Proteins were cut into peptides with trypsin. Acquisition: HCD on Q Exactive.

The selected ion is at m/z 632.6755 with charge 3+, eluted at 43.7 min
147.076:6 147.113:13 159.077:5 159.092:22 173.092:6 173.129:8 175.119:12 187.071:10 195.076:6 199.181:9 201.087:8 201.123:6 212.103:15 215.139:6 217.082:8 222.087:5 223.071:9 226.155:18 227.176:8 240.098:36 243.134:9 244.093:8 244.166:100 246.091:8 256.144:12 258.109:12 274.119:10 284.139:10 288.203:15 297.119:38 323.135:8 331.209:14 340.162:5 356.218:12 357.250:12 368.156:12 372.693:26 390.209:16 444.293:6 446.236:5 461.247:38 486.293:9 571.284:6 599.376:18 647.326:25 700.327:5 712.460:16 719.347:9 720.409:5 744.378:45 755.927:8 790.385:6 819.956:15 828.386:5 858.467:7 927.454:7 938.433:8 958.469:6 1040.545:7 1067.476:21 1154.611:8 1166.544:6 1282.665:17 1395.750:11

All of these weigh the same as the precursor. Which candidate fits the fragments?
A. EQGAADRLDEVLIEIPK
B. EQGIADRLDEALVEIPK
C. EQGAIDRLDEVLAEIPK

EQGAADRLDEVLIEIPK, choice A. Matched b and y ions stand at 10 for A, 6 for B and 7 for C.

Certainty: very strong, 99%
Peak identities:
mz,ion
147.113,y1
244.166,y2
357.250,y3
486.293,y4
599.376,y5
712.460,y6
720.409,y12^2
755.927,y13^2
819.956,y15^2
258.109,b2
226.155,y2-H2O
240.098,b2-H2O
297.119,b3-H2O
368.156,b4-H2O
938.433,b9-H2O
1067.476,b10-H2O
1166.544,b11-H2O
356.218,int LIE
Apparently also in the isolation window: MNIDTDTQWASWDGVR, 3+, precursor 632.28. Ions: y1 175.119, b2 246.091, y3 331.209, y4 446.236, y6 719.347, y7 790.385